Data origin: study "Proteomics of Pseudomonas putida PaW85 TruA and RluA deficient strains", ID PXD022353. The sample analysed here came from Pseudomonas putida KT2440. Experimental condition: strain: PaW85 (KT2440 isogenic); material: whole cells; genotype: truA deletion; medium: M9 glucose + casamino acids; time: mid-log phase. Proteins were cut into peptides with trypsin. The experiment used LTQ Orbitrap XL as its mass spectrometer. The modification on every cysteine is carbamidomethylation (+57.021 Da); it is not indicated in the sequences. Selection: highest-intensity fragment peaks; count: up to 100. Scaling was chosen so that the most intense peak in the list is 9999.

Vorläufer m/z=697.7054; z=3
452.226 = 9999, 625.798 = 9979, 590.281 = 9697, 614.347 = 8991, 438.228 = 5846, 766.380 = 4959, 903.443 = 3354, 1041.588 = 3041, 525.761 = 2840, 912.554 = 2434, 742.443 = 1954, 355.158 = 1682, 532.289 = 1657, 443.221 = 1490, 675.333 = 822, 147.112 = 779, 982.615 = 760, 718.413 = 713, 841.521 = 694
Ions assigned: b7 2+ (452.23) | b10 2+ (625.80) | b9 2+ (590.28) | y5 (614.35) | b6 (766.38) | b7 (903.44) | y9 (1041.59) | b8 2+ (525.76) | y8 (912.55) | y6 (742.44) | internal-PEQ (355.16) | b4 (532.29) | b7-H2O 2+ (443.22) | b11 2+ (675.33) | y1 (147.11) | y7 (841.52)
Putative peptide: LRFDFSHFEAVKPEQIK (50%); else LRFDFSHFEAVKPEQLK (50%)
Leucine and isoleucine cannot be told apart here.
Measured neutral mass: 2090.094 Da